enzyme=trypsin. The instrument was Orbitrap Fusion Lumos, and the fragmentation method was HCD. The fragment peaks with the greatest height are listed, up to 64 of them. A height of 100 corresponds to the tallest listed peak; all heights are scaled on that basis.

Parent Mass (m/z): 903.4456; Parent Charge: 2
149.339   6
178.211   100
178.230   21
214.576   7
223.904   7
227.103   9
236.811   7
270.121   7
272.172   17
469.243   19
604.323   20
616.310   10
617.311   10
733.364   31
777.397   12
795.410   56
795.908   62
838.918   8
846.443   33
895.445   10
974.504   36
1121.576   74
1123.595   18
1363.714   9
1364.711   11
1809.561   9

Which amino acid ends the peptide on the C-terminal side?
Arginine (R)

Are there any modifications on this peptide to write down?
Yes, the peptide has a diglycine remnant of ubiquitin on K5.

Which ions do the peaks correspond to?
PE internal 227.103
y2 272.172
PEK(+114.04) internal 469.243
y5 604.323
PEK(+114.04)F internal 616.310
y6 733.364
y12 2+ 795.410
y12 2+ isotope 795.908
y13 2+ 838.918
y7 846.443
y8 974.504
y9 1121.576
y10 1363.714
y10 isotope 1364.711

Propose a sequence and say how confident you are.
ESPEK(+114.04)FQIEANFPR
ID confidence: 99%

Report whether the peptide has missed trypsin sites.
Count: 0.

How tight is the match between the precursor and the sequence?
Since the calculated m/z is 903.4445, the error works out to +1.2 ppm.

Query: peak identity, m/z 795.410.
Ion y12 2+ is the peak at m/z 795.410: the last 12 residues (PEKFQIEANFPR), charge 2+.

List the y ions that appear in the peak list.
y2, y5, y6, y7, y8, y9, y10, y12 and y13.